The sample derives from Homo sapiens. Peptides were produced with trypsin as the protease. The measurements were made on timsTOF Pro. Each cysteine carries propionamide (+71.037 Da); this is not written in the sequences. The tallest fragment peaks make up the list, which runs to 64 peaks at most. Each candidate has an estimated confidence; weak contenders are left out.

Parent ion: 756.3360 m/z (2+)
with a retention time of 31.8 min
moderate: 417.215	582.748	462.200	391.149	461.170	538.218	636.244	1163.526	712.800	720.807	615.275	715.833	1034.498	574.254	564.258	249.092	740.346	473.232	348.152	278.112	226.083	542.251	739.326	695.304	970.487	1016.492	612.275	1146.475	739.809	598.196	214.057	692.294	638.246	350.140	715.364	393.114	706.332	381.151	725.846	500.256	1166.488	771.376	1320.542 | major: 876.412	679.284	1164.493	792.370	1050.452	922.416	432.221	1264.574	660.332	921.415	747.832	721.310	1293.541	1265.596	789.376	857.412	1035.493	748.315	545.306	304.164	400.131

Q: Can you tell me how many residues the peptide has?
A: Peptide length = 12 residues.

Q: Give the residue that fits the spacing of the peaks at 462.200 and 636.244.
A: The separation is 174.044, consistent with cysteine (C) with propionamide at residue mass 174.046.

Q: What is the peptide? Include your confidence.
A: AFENCSEDLQER (0.99)

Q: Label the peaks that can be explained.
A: 304.164 y2; 432.221 y3; 545.306 y4; 660.332 y5; 789.376 y6; 876.412 y7; 1050.452 y8; 1164.493 y9; 582.748 y9++; 1293.541 y10; 720.807 y11++; 348.152 b3; 462.200 b4; 636.244 b5; 1146.475 y9-H2O
Likely also present: TM(ox)TELEIDM(ox)NQR, charge 2, m/z 756.85; its peaks: 249.092 b2; 350.140 b3; 564.258 y4; 679.284 y5; 721.310 b6; 792.370 y6; 921.415 y7; 1034.498 y8